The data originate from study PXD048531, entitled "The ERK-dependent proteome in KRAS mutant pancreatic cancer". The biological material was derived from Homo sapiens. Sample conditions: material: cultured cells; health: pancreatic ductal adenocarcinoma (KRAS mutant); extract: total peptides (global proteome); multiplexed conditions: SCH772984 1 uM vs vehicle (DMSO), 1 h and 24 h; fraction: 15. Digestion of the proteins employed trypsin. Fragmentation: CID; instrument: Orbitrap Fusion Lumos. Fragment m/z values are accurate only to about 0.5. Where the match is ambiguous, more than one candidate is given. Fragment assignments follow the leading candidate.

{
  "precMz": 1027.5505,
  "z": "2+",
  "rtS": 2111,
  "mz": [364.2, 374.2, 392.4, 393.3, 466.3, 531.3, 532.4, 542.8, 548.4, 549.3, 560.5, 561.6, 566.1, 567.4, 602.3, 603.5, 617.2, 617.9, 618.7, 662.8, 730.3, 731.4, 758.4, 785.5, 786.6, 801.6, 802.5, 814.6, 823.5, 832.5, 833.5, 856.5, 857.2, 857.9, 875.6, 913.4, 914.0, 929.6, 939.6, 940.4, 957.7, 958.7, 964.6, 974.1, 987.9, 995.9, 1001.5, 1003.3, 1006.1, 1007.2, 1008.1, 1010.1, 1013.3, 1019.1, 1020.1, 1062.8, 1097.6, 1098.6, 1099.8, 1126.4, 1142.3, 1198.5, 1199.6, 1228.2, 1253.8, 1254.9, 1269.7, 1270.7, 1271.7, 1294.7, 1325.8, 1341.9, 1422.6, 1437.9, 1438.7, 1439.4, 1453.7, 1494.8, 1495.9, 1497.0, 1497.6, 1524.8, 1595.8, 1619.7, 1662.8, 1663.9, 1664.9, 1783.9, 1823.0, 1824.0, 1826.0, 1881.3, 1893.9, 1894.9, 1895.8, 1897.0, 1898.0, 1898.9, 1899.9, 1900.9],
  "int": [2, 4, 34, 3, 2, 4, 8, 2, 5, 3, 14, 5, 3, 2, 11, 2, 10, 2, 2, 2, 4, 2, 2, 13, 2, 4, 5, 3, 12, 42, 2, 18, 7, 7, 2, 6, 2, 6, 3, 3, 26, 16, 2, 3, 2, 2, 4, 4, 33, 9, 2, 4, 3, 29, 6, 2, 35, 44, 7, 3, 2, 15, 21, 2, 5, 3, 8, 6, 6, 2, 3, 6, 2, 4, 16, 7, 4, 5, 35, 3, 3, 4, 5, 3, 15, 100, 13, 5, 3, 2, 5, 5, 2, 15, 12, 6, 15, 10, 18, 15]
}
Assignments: 531.3 [y5+] | 602.3 [y6+ +A] | 730.3 [y7+ +Q] | 801.6 [y8+ +A] | 1097.6 [y11+ +PAQ] | 1198.5 [y12+ +T] | 1269.7 [y13+ +A] | 1437.9 [y15+ +PA] | 1494.8 [y16+ +G] | 1662.8 [y18+ +PA] | 392.4 [b1+ +[+304.2071]-S] | 560.5 [b3+ +PA] | 617.2 [b4+ +G] | 785.5 [b6+ +PA] | 856.5 [b7+ +A] | 957.7 [b8+ +T] | 1253.8 [b11+ +PAQ] | 939.6 [b8-H2O+] | 1663.9 [b16-H2O+] | 364.2 [a1+] | 532.4 [a3+] | 393.3 [b1+ isotope] | 561.6 [b3+ isotope] | 603.5 [y6+ isotope] | 731.4 [y7+ isotope] | 786.6 [b6+ isotope] | 958.7 [b8+ isotope] | 1254.9 [b11+ isotope] | 1270.7 [y13+ isotope]
Sequences that fit:
#1 [+304.2071]-SPAGPAATPAQAQAASTPR (prob. 0.99)
Modified residues: a TMTpro tag on the N-terminus
Intensity explained: 41%
Bonds covered: 10 of 18
Protein: Treacle protein (TCOF1, Q13428)
Species: Homo sapiens